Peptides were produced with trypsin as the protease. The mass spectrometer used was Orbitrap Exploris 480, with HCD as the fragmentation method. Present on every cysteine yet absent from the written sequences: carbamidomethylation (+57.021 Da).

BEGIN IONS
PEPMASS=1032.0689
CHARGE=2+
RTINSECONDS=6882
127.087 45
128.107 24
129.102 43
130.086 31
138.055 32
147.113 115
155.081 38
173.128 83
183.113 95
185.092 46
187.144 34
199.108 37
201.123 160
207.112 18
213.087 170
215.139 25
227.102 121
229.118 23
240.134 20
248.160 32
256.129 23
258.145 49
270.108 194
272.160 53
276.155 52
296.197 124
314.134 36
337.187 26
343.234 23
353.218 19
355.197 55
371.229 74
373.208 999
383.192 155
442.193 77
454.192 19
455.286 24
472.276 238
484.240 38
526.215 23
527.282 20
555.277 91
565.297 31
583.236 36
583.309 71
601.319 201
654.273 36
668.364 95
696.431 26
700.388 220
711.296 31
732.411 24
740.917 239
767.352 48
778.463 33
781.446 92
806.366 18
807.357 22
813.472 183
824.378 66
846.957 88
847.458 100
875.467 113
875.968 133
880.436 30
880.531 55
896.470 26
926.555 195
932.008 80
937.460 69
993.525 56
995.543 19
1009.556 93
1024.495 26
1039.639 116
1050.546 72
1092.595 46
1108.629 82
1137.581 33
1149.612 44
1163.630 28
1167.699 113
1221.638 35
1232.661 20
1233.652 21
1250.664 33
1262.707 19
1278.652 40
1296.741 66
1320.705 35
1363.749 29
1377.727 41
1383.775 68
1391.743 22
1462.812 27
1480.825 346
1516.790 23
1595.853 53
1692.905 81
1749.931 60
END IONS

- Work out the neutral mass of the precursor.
  Taking the proton mass 1.00728 off the m/z and then multiplying by 2 gives 2062.123 Da.

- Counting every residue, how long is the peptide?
  19 residues in total.

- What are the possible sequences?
  1. VTLGPDPSEQILLVEVPEK, probability 0.99

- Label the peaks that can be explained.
  147.11 = y1 | 276.16 = y2 | 373.21 = y3 | 472.28 = y4 | 601.32 = y5 | 700.39 = y6 | 813.47 = y7 | 926.56 = y8 | 1039.64 = y9 | 1167.70 = y10 | 1296.74 = y11 | 1383.78 = y12 | 1480.83 = y13 | 740.92 = y13++ | 1595.85 = y14 | 1692.91 = y15 | 846.96 = y15++ | 1749.93 = y16 | 875.47 = y16++ | 932.01 = y17++ | 201.12 = b2 | 371.23 = b4 | 583.31 = b6 | 1024.50 = b10 | 1137.58 = b11 | 1250.66 = b12 | 1363.75 = b13 | 1462.81 = b14 | 129.10 = y1-H2O | 130.09 = y1-NH3 | 258.15 = y2-H2O | 355.20 = y3-H2O | 183.11 = b2-H2O | 296.20 = b3-H2O | 353.22 = b4-H2O | 565.30 = b6-H2O | 1232.66 = b12-H2O | 173.13 = a2 | 343.23 = a4 | 127.09 = int GP-CO | 155.08 = int GP | 185.09 = int PS | 187.14 = int TL-CO | 199.11 = int PE-CO | 213.09 = int PD | 215.14 = int TL | 227.10 = int PE | 229.12 = int VE | 270.11 = int GPD | 272.16 = int TLG | 314.13 = int PSE | 383.19 = int LGPD | 442.19 = int PSEQ | 455.29 = int LLVE | 526.22 = int PDPSE | 555.28 = int PSEQI | 654.27 = int PDPSEQ | 668.36 = int PSEQIL | 847.46 = y15++ isotope | 875.97 = y16++ isotope

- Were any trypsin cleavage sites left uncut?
  The peptide contains none.